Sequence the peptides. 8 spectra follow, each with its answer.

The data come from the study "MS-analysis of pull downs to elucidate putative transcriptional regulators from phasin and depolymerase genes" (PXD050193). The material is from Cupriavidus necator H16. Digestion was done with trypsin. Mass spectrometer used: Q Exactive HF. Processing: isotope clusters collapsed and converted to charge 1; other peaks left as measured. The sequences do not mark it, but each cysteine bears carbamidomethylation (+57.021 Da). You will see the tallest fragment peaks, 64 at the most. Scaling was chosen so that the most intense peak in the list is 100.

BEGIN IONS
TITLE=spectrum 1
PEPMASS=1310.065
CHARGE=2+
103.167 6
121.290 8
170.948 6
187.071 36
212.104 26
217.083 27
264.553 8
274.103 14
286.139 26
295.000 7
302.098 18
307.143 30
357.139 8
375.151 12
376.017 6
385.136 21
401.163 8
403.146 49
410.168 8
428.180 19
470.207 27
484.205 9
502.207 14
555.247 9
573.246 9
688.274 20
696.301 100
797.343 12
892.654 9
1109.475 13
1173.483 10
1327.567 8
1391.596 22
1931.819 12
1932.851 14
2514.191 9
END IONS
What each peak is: 307.143 y2 +CK; 470.207 y3 +Y; 696.301 y5 +PE; 797.343 y6 +T; 1173.483 y9 +TM[+15.9949]Q; 1391.596 y11 +AF; 1931.819 y16; 217.083 b2 +TD; 274.103 b3 +G; 403.146 b4 +E; 502.207 b5 +V; 573.246 b6 +A; 688.274 b7 +D; 385.136 b4-18; 484.205 b5-18; 555.247 b6-18; 375.151 a4; 187.071 int. GE; 212.104 int. PN; 286.139 int. GEV; 302.098 int. DGE; 401.163 int. DGEV; 428.180 int. PNSE
Best candidate: TDGEVADPNSEIAFTM[+15.9949]QTPEYCK
Certainty: very high, 99%
PTMs: oxidation on M16
Molecular formula: C110H167N27O43S2
Intensity explained: 83%
From protein: Ubiquinol-cytochrome c reductase iron-sulfur subunit (qcrA, Q0K6A5)
Position in protein: 91-113
Measured neutral mass: 2618.115 Da
Order taken from the database: T1-D2, P8-I12, A13-F14, T15-Q17, P19-E20, C22-K23

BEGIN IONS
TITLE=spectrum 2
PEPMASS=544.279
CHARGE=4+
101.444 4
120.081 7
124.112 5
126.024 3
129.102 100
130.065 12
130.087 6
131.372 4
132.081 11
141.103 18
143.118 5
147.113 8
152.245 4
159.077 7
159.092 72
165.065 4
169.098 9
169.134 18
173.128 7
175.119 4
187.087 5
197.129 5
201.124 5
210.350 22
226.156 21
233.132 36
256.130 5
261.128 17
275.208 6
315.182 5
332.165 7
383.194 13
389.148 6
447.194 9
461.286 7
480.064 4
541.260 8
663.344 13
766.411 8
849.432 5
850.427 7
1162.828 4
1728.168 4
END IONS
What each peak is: 147.113 y1 +K; 275.208 y2 +K; 461.286 y3 +W; 663.344 y5 +SD; 849.432 y6 +W; 261.128 b2 +M[+15.9949]L; 332.165 b3 +A; 447.194 b4 +D; 129.102 y1-18; 130.087 y1-17; 197.129 b2-64; 383.194 b4-64; 233.132 a2; 256.130 int. PAS; 389.148 int. WSD; 541.260 int. PASLGD; 159.092 imm(W)
Best candidate: M[+15.9949]LADPKPASLGDIWSDWKK
Certainty: high, 90%
PTMs: oxidation on M1
Molecular formula: C99H152N24O29S
Intensity explained: 61%
From protein: Hypothetical lipoprotein (H16_B2304, Q0JYT8)
Position in protein: 46-64
Measured neutral mass: 2173.087 Da
Order taken from the database: M1-L2, P5-I13, S15-D16

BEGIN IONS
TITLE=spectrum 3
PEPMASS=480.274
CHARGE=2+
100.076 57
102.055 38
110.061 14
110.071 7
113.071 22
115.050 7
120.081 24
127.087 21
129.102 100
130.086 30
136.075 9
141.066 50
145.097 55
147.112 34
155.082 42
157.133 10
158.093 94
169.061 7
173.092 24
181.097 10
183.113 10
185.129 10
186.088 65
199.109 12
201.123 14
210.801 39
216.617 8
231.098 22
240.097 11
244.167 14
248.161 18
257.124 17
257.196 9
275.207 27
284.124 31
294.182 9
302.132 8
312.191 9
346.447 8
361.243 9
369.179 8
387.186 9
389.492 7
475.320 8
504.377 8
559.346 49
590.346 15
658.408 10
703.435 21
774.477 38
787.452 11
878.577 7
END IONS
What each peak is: 147.112 y1 +K; 248.161 y2 +T; 361.243 y3 +L; 559.346 y5 +PT; 658.408 y6 +V; 787.452 y7 +E; 173.092 b2 +AT; 302.132 b3 +E; 129.102 y1-18; 130.086 y1-17; 155.082 b2-18; 284.124 b3-18; 145.097 a2; 294.182 int. PTL-18; 312.191 int. PTL; 102.055 imm(E)
Best candidate: ATEVPTLTK
Certainty: very high, 99%
PTMs: none
Molecular formula: C42H74N10O15
Intensity explained: 40%
From protein: Integration host factor subunit alpha (ihfA, A0AAE6DFQ9)
Position in protein: 34-42
Measured neutral mass: 958.533 Da
Order taken from the database: A1-T2, P5-T6

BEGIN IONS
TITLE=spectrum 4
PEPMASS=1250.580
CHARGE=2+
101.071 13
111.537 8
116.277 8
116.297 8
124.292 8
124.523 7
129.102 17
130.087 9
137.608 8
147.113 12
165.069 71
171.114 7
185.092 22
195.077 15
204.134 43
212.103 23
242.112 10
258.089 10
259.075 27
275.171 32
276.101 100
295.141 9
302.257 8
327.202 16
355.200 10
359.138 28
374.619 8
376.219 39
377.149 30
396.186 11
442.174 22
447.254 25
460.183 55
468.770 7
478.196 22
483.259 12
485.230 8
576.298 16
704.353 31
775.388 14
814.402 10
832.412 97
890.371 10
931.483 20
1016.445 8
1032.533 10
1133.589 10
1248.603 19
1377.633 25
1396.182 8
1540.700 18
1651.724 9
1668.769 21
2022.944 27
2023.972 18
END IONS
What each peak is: 147.113 y1 +K; 204.134 y2 +G; 275.171 y3 +A; 376.219 y4 +T; 447.254 y5 +A; 576.298 y6 +E; 704.353 y8 +GA; 775.388 y9 +A; 832.412 y10 +G; 931.483 y11 +V; 1032.533 y12 +T; 1133.589 y13 +T; 1248.603 y14 +D; 1377.633 y15 +E; 1540.700 y16 +Y; 2022.944 y21; 276.101 b2 +M[+15.9949]Q; 377.149 b3 +T; 478.196 b4 +T; 129.102 y1-18; 130.087 y1-17; 814.402 y10-18; 212.103 b2-64; 258.089 b2-18; 259.075 b2-17; 359.138 b3-18; 460.183 b4-18; 1651.724 b15-17; 171.114 int. GL; 185.092 int. PS; 242.112 int. PSG; 355.200 int. PSGL; 483.259 int. PSGLQ; 101.071 imm(Q)
Best candidate: M[+15.9949]QTTPSGLQYEDTTVGAGAEATAGK
Certainty: very high, 99%
PTMs: oxidation on M1
Molecular formula: C103H166N28O42S
Intensity explained: 75%
From protein: Peptidyl-prolyl cis-trans isomerase (H16_A2790, Q0K802)
Position in protein: 1-25
Measured neutral mass: 2499.145 Da
Order taken from the database: M1-Q2, P5-Q9, G18-A19

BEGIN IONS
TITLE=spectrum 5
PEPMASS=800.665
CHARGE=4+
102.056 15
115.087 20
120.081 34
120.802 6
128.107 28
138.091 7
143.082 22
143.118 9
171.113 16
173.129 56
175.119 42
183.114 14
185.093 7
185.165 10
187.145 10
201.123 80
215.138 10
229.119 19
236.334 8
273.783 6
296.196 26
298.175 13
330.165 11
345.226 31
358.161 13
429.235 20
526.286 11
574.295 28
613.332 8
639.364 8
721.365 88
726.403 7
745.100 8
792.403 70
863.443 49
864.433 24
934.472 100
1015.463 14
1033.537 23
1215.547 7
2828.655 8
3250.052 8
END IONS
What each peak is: 175.119 y1 +R; 345.226 y3 +AV; 574.295 y5 +ND; 721.365 y6 +F; 792.403 y7 +A; 863.443 y8 +A; 934.472 y9 +A; 1033.537 y10 +V; 201.123 b2 +VT; 429.235 b4 +ID; 526.286 b5 +P; 726.403 b7 +SL; 183.114 b2-18; 296.196 b3-18; 173.129 a2; 115.087 int. AA-28; 143.082 int. AA; 143.118 int. VA-28; 171.113 int. VA; 185.093 int. PS; 187.145 int. TI-28; 215.138 int. TI; 229.119 int. ID; 298.175 int. PSL; 330.165 int. TID; 358.161 int. LED; 102.056 imm(E); 120.081 imm(F)
Best candidate: VTIDPSLLAEGEDKDLLEDLVAAAFNDAVR
Certainty: high, 90%
PTMs: none
Molecular formula: C140H227N35O50
Intensity explained: 85%
Measured neutral mass: 3198.631 Da
Order taken from the database: V1-T2, I3-D4, S6-L7, L8-L20, N26-D27, A28-V29

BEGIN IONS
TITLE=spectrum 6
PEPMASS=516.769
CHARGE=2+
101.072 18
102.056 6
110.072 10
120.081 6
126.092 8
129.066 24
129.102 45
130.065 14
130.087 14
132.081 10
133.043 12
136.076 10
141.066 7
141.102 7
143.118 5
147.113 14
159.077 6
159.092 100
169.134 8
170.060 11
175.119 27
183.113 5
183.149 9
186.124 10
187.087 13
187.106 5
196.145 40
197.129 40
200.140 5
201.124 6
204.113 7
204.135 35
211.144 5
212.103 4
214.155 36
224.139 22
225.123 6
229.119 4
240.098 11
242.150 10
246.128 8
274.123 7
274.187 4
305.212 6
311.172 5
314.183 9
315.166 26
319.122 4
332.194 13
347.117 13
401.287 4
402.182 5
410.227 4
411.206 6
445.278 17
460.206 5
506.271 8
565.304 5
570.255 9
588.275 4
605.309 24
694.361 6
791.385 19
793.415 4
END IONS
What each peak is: 147.113 y1 +K; 204.135 y2 +G; 332.194 y3 +Q; 445.278 y4 +L; 605.309 y5 +C; 791.385 y6 +W; 242.150 b2 +QL; 129.102 y1-18; 130.087 y1-17; 186.124 y2-18; 187.106 y2-17; 314.183 y3-18; 315.166 y3-17; 224.139 b2-18; 225.123 b2-17; 411.206 b3-17; 570.255 b4-18; 101.072 a1; 214.155 a2; 246.128 int. CL-28; 274.123 int. CL; 319.122 int. WC-28; 347.117 int. WC; 402.182 int. CLQ; 460.206 int. LWC; 133.043 imm(C(cam)); 159.092 imm(W)
Best candidate: QLWCLQGK
Certainty: very high, 99%
PTMs: only the fixed ones
Molecular formula: C46H73N13O12S
Intensity explained: 58%
From protein: Hypothetical membrane associated protein (H16_A2590, Q0K8J8)
Position in protein: 163-170
Measured neutral mass: 1031.523 Da
Order taken from the database: Q1-L2

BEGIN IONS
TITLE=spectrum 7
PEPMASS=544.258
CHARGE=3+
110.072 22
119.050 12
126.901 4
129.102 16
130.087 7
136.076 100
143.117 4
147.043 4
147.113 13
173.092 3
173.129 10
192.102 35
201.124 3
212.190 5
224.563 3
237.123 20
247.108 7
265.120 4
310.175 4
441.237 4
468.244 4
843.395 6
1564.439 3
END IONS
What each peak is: 147.113 y1 +K; 310.175 y2 +Y; 468.244 y4 +AS; 843.395 y7 +HTH; 265.120 b2 +YT; 129.102 y1-18; 130.087 y1-17; 247.108 b2-18; 237.123 a2; 173.129 int. TV-28; 201.124 int. TV; 110.072 imm(H); 136.076 imm(Y)
Best candidate: YTVADTHHTHASYK
Certainty: high, 90%
PTMs: none
Molecular formula: C72H103N21O23
Intensity explained: 74%
From protein: Nitrous-oxide reductase (nosZ, Q59105)
Position in protein: 132-145
Measured neutral mass: 1629.752 Da
Order taken from the database: Y1-T2, V3-H7, H8-H10, A11-S12

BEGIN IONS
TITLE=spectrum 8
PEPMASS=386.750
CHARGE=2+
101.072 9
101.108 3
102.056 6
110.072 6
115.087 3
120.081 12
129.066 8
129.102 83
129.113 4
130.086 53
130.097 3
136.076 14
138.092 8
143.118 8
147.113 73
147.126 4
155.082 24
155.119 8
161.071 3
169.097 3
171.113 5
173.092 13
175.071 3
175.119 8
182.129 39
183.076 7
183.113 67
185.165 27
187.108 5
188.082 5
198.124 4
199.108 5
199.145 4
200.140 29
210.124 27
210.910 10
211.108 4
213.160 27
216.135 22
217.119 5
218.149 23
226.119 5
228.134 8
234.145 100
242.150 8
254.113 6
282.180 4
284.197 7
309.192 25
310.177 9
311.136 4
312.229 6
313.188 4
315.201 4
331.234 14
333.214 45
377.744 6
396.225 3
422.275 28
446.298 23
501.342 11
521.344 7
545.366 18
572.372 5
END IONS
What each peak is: 147.113 y1 +K; 234.145 y2 +S; 333.214 y3 +V; 446.298 y4 +L; 545.366 y5 +V; 228.134 b2 +QV; 129.102 y1-18; 130.086 y1-17; 216.135 y2-18; 217.119 y2-17; 315.201 y3-18; 210.124 b2-18; 211.108 b2-17; 309.192 b3-18; 310.177 b3-17; 422.275 b4-18; 521.344 b5-18; 101.072 a1; 200.140 a2; 377.744 parent-18^2+; 169.097 int. VS-18; 185.165 int. VL-28; 187.108 int. VS; 199.145 int. VV; 213.160 int. VL; 312.229 int. VVL; 101.108 imm(K)
Best candidate: QVVLVSK
Certainty: very high, 99%
PTMs: none
Molecular formula: C35H65N9O10
Intensity explained: 64%
From protein: PhoH family protein (H16_A2270, Q0K9F4)
Position in protein: 229-235
Measured neutral mass: 771.485 Da
Order taken from the database: Q1-V2